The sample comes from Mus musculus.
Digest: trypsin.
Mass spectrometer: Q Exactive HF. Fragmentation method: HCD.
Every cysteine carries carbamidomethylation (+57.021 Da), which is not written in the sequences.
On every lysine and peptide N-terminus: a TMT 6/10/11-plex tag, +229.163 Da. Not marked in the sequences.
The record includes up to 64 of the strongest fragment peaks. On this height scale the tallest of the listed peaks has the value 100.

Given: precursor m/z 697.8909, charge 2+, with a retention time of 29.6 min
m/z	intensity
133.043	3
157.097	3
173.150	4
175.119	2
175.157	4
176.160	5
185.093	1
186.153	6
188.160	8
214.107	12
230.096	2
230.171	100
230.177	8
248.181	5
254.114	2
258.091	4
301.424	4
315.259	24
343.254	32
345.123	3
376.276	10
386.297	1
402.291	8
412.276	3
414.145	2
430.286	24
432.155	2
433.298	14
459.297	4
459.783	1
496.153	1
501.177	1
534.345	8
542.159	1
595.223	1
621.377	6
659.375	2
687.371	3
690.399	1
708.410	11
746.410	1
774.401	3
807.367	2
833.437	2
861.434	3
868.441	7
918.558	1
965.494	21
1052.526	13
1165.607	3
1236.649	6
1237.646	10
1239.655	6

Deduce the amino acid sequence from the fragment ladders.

From precursor m/z 697.8909 and charge 2+, the neutral mass comes to 1393.767 Da.

y ladder (C-terminus first), start = water + proton (19.018):
y1 376.276: +357.258 = K(+229.16)
y2 433.298: +57.022 = G
y3 534.345: +101.047 = T
y4 621.377: +87.032 = S
y5 708.410: +87.033 = S
y6 868.441: +160.031 = C(+57.02)
y7 965.494: +97.053 = P
y8 1052.526: +87.032 = S
Whole peptide (MH+) minus the last y ion: 342.25 = L/I with the terminal +229.16

Reading from the N-terminal end, the b series starts at a proton (1.007):
b1 343.254: +342.247 = L/I with the terminal +229.16
b2 430.286: +87.032 = S
b4 687.371: +257.085 = a gap (could be C(+57.02) + P, or E + Q, in either order)
b5 774.401: +87.030 = S
b6 861.434: +87.033 = S
Gap from the last b ion to MH+ - H2O: 515.33 = an unread stretch

The matching peptide is LSPCSSTGK; 1393.764 Da is its calculated mass. These steps cannot tell L from I.

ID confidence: confident
Annotation: 133.043 imm C(cam) | 157.097 SP-CO internal | 185.093 SP internal | 230.096 PC-CO internal | 230.171 whole tag | 258.091 PC internal | 315.259 a(1) | 343.254 b(1) | 345.123 SPC internal | 376.276 y(1) | 402.291 a(2) | 412.276 b(2)-H2O | 430.286 b(2) | 432.155 SPCS internal | 433.298 y(2) | 534.345 y(3) | 621.377 y(4) | 659.375 a(4) | 687.371 b(4) | 690.399 y(5)-H2O | 708.410 y(5) | 746.410 a(5) | 774.401 b(5) | 833.437 a(6) | 861.434 b(6) | 868.441 y(6) | 965.494 y(7) | 1052.526 y(8)